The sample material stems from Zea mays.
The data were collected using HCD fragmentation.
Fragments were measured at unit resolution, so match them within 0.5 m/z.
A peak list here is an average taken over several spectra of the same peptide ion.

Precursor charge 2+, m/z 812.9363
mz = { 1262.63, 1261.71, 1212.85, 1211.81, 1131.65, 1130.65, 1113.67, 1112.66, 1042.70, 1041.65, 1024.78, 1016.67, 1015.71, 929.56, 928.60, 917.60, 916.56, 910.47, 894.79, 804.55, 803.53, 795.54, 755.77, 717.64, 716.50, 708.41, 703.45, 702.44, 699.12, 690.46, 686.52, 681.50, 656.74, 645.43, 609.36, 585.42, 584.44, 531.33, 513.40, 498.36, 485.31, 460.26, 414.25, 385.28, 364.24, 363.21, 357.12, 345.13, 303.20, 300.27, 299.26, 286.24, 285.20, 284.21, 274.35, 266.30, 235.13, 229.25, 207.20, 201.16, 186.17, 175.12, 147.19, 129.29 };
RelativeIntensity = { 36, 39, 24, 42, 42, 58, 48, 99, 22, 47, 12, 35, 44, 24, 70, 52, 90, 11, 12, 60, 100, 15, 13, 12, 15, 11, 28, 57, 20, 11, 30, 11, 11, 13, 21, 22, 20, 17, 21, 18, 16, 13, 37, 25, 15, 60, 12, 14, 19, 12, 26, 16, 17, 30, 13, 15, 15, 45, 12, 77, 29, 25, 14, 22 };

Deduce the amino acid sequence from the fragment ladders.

For precursor m/z 812.9363 and charge 2+: neutral mass 1623.858 Da.

Series: y; read from: C-terminus; start: water plus a proton (19.018):
y1 147.19: +128.17 = K/Q
y2 284.21: +137.02 = H
y3 385.28: +101.07 = T
y4 498.36: +113.08 = L/I
y5 585.42: +87.06 = S
y6 686.52: +101.10 = T
y8 928.60: +242.08 = possibly E + L/I, or K/Q + N
y9 1041.65: +113.05 = L/I
y10 1112.66: +71.01 = A
y11 1211.81: +99.15 = V
Interval from the last y ion to the full peptide (MH+): 413.06 = unidentified residues

Stepping through the b ions from the N-terminus, beginning from a proton (1.007):
b2 229.25: +228.24 = possibly D + L/I, or E + V, or M + P, or N + N
b3 286.24: +56.99 = G
b4 414.25: +128.01 = K/Q
b5 513.40: +99.15 = V
b6 584.44: +71.04 = A

Combined: [gap 228.24]G(K/Q)VAL[gap 242.08]TSLTH(K/Q). These steps give only the mass of each gap. L stands for leucine or isoleucine, which have the same mass.

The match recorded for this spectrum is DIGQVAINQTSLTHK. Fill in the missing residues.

- DI: calculated 228.111, observed 228.24
- NQ: calculated 242.102, observed 242.08
Calculated mass 1623.858 Da; observed 1623.858 Da.

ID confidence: 99%
Annotation:
* 147.19 = y1
* 284.21 = y2
* 385.28 = y3
* 498.36 = y4
* 585.42 = y5
* 686.52 = y6
* 928.60 = y8
* 1041.65 = y9
* 1112.66 = y10
* 1211.81 = y11
* 699.12 = y13^2
* 755.77 = y14^2
* 229.25 = b2
* 286.24 = b3
* 414.25 = b4
* 513.40 = b5
* 584.44 = b6
* 266.30 = y2-H2O
* 201.16 = a2
* 485.31 = a5
* 803.53 = precursor-H2O^2
* 929.56 = y8+i
* 1042.70 = y9+i
* 1113.67 = y10+i
* 1212.85 = y11+i